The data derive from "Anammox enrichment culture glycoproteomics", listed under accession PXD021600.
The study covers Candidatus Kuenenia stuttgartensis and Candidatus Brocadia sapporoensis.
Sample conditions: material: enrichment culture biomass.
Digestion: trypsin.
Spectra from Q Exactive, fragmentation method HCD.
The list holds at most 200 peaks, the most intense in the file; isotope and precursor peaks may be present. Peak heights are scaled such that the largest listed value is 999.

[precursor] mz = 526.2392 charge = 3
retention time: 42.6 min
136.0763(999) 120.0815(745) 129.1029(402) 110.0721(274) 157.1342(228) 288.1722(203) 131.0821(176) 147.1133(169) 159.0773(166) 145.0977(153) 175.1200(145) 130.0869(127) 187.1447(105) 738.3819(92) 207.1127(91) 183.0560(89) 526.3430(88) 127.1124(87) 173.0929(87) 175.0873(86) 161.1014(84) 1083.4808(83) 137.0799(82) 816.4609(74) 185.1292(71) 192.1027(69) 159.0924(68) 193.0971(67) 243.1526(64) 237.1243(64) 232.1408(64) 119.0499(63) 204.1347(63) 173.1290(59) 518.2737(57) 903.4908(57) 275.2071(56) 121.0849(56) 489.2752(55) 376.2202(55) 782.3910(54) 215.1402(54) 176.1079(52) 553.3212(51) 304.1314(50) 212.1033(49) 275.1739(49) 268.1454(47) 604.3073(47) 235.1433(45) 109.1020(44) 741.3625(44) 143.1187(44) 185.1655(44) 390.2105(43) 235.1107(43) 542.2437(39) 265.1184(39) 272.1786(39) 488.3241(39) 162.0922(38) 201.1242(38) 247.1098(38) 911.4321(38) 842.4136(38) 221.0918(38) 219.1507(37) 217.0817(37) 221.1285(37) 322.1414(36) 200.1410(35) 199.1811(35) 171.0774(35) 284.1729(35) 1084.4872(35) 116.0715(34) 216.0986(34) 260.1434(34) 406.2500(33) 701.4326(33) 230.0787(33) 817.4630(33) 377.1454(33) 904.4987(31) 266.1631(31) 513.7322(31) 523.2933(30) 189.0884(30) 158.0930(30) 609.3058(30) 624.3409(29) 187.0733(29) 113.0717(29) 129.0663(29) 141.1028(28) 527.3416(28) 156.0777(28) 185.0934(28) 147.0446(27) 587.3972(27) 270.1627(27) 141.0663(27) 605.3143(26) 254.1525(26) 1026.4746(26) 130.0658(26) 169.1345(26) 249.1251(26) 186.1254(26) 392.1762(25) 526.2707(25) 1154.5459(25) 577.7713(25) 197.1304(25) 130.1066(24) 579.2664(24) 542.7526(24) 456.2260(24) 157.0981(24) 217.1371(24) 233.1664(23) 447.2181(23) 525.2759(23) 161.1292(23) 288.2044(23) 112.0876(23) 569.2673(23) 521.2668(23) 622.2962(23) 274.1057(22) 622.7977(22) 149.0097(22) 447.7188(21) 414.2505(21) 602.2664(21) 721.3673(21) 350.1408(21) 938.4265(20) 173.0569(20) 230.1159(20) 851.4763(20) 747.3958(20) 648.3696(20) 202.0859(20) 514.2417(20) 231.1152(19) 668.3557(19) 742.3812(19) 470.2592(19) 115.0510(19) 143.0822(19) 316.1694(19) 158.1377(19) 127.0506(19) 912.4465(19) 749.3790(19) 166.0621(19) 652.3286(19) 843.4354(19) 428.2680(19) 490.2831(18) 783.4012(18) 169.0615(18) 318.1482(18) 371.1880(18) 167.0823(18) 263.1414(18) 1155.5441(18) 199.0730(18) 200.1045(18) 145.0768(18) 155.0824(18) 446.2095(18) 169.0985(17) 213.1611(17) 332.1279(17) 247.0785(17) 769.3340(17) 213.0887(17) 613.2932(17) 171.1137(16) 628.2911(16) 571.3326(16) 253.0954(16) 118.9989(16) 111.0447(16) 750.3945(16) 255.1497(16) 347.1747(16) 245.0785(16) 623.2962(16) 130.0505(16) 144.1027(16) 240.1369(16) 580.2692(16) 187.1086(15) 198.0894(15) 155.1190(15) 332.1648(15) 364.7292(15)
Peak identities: y1 +K (147.11), y2 +K (275.21), y3 +M (406.25), y4 +F (553.32), y6 +ND (782.39), y7 +E (911.43), y8^2 +N[Deamidated] (513.73), y9 +G (1083.48), y9^2 (542.24), y11^2 +TA (628.29), b2 +TG (159.08), b3 +Y (322.14), y1-H2O (129.10), y1-NH3 (130.09), y7-H2O^2 (447.22), b2-H2O (141.07), b3-H2O (304.13), a2 (131.08), int TAG-H2O (212.10), int TAG (230.12), int NDF (377.15), imm. F (120.08), imm. Y (136.08), imm. F 13C (121.08), imm. Y 13C (137.08), y7-H2O^2 13C (447.72), y6 13C (783.40), y9 13C (1084.49)
ID: TGYTAGN[Deamidated]ENDFMKK [firm, 98%]
Mods: deamidation on N7 | Theoretical neutral mass: 1575.6875 Da | Matched intensity: 36% | Cleavages seen: 10 of 13 | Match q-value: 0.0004 | Protein: Nitrite oxidoreductase subunit A (narG, Q1PZD8) | Protein positions: 1124-1137